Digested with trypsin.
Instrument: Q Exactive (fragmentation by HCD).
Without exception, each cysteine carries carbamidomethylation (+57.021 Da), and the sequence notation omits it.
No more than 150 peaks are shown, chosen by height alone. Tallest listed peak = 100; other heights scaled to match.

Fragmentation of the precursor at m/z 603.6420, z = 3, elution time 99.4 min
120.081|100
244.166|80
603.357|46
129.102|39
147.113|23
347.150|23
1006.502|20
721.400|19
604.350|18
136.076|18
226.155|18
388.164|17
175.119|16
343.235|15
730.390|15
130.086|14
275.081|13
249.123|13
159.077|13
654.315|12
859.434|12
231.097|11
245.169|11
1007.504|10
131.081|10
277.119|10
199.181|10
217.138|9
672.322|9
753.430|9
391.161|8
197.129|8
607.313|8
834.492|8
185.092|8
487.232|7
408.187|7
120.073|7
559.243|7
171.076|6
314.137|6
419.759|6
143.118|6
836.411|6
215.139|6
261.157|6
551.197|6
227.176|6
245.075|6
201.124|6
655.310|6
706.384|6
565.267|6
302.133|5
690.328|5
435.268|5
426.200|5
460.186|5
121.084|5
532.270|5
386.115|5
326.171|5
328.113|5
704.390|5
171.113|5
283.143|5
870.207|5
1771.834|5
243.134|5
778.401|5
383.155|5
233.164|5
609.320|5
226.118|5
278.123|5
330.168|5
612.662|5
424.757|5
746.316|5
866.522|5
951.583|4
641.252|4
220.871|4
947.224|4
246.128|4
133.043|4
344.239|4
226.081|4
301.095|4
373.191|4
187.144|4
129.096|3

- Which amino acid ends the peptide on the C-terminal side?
  The residue is lysine (K).

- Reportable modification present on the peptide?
  No, nothing to report.

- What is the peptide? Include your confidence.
  ASSTTELIFENCIVPK
Conf.: confident, 99%
Runners-up: -

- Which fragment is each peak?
  imm F	120.081
imm F 13C	121.084
y1-H2O	129.102
y1-NH3	130.086
a2	131.081
imm C(cam)	133.043
y1	147.113
b2	159.077
y2-H2O	226.155
y2	244.166
y2 13C	245.169
y3	343.235
y3 13C	344.239
int(CIV)	373.191
int(NCI)	388.164
int(FEN)	391.161
int(NCIV)	487.232
b6-H2O	559.243
b7-H2O	672.322
b7	690.328
y6	730.390
y7	859.434
y8	1006.502
y8 13C	1007.504